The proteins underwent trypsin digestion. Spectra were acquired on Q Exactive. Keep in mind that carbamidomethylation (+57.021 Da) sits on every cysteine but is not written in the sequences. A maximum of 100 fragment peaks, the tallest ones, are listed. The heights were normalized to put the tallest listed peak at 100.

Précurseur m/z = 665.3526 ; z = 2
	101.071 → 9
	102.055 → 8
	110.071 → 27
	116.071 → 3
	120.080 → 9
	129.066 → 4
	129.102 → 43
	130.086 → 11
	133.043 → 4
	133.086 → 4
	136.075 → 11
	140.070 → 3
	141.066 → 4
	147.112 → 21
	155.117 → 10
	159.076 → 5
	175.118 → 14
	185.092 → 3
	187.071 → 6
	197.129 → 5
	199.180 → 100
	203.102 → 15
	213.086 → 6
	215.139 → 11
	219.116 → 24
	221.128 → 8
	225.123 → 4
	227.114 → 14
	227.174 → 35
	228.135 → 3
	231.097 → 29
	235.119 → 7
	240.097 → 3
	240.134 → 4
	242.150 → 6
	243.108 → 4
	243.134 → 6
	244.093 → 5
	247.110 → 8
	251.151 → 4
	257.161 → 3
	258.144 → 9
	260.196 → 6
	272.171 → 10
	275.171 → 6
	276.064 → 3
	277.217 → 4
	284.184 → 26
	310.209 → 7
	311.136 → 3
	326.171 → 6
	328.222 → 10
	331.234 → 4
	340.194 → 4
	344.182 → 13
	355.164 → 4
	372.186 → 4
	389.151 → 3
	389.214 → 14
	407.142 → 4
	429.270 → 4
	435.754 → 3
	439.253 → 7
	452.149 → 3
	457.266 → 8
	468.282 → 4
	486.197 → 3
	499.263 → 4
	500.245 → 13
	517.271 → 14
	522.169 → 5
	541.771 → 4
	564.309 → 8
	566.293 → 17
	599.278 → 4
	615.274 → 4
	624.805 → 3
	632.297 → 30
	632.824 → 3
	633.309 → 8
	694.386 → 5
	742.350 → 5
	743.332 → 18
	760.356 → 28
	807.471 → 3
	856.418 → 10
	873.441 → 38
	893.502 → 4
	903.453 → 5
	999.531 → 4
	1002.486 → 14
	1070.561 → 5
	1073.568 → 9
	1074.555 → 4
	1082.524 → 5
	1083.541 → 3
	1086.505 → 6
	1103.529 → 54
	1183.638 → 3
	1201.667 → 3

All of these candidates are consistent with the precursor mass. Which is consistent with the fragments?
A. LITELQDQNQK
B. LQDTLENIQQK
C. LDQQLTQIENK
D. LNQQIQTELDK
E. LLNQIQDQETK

Option A: LITELQDQNQK.

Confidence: confident
Annotation: 199.180 [a2] | 1103.529 [y9] | 129.102 [y1-H2O] | 873.441 [y7] | 227.174 [b2] | 632.297 [y5] | 231.097 [internal TE] | 760.356 [y6] | 147.112 [y1] | 743.332 [y6-NH3] | 203.102 [internal TE-CO] | 517.271 [y4] | 1002.486 [y8] | 389.214 [y3] | 344.182 [internal ITE] | 500.245 [y4-NH3] | 130.086 [y1-NH3] | 215.139 [internal IT] | 328.222 [b3] | 856.418 [y7-NH3] | 258.144 [y2-NH3] | 101.071 [immonium Q] | 457.266 [b4] | 102.055 [immonium E] | 310.209 [b3-H2O] | 439.253 [b4-H2O] | 242.150 [internal LQ] | 243.134 [internal EL] | 213.086 [internal TE-H2O] | 275.171 [y2] | 326.171 [internal ITE-H2O] | 1086.505 [y9-NH3] | 197.129 [internal IT-H2O] | 244.093 [internal QD] | 742.350 [y6-H2O] | 372.186 [y3-NH3] | 499.263 [y4-H2O] | 615.274 [y5-NH3] | 243.108 [internal QN] | 429.270 [a4] | 225.123 [internal EL-H2O] | 257.161 [y2-H2O]
Looks chimeric with: KKEEEELIALK, charge 2, m/z 665.38; its peaks: 260.196 [y2] | 331.234 [y3] | 999.531 [b8] | 1073.568 [y9] | 1201.667 [y10]